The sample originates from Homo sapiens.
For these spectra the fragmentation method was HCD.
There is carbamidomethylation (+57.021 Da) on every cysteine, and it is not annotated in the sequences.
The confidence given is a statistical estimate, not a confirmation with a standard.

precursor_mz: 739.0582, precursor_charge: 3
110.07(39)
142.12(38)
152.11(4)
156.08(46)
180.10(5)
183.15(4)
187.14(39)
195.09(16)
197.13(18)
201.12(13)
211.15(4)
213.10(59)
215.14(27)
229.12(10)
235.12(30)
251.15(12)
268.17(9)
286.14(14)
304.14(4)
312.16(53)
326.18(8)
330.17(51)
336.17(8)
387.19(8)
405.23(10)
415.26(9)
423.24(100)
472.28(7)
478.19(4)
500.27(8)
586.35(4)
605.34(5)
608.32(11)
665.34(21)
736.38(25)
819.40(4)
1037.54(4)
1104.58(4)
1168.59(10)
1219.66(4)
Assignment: ITDLGLSPHLTALM(ox)AGGQPLGH, probability 99%
Modifications: oxidation on M14; Molecular formula: C97H159N27O30S; Backbone bonds with an ion: 12 of 21; Source protein: G-protein coupled receptor 161 (GPR161, Q8N6U8); Organism: Homo sapiens; Neutral mass: 2214.153 Da; Order not fixed by the main ion series: I1-T2, L4-G5, L6-L10, T11-A12, L13-M14, G17-Q18
Ion assignments: 156.08 (y1), 213.10 (y2), 326.18 (y3), 423.24 (y4), 608.32 (y6), 665.34 (y7), 736.38 (y8), 1168.59 (y12), 215.14 (b2), 330.17 (b3), 500.27 (b5), 1219.66 (b12), 195.09 (y2-H2O), 405.23 (y4-H2O), 1104.58 (y12-CH4SO), 197.13 (b2-H2O), 312.16 (b3-H2O), 187.14 (a2), 472.28 (a5), 183.15 (internal-PL-CO), 201.12 (internal-LS), 211.15 (internal-PL), 229.12 (internal-DL), 235.12 (internal-PH), 251.15 (internal-HL), 268.17 (internal-PLG), 286.14 (internal-DLG), 387.19 (internal-TDLG), 110.07 (imm(H))